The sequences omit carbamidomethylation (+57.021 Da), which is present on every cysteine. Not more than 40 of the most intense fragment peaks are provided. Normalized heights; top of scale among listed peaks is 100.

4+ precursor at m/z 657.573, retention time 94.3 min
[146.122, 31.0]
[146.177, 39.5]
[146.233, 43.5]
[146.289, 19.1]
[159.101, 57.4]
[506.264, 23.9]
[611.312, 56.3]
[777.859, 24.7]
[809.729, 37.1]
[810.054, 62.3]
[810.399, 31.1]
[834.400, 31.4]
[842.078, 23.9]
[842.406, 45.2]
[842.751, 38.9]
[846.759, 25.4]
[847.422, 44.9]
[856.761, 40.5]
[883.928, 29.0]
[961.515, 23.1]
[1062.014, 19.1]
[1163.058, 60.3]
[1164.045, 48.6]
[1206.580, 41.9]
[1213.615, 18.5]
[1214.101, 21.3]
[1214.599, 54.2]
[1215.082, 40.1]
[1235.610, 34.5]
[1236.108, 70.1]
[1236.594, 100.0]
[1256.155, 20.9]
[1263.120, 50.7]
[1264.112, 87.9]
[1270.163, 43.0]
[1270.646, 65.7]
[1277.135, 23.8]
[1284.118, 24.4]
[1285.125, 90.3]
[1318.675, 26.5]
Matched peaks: 159.101: z1 +R, 777.859: z13++, 834.400: z14++ +L, 883.928: z15++ +V, 1062.014: z18++ +QVE, 842.078: z22+++, 506.264: c5, 1235.610: c22++, 842.406: z22+++ isotope, 1236.108: c22++ isotope
Likeliest peptide: SISNSQVEVLENCGHSVVMERPR
Confidence: 0.90
Mods: only the fixed ones | Intensity explained: 22% | Backbone bonds with an ion: 6 of 22 | Source protein: Monoacylglycerol lipase ABHD6 (Abhd6, Q8R2Y0) | Protein positions: 292-314 | Taxon: Mus musculus | Measured neutral mass: 2626.263 Da

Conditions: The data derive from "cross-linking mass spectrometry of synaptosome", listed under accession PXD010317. The sample was prepared from Mus musculus. Sample details: run type: fraction series; strain: C57BL/6; material: cerebellum; extract: synaptosome fraction; treatment: DSSO cross-linking; fraction: SCX fraction 18. Protein cleavage by trypsin. The measurements used LTQ Orbitrap Elite as the mass spectrometer and ETD for fragmentation.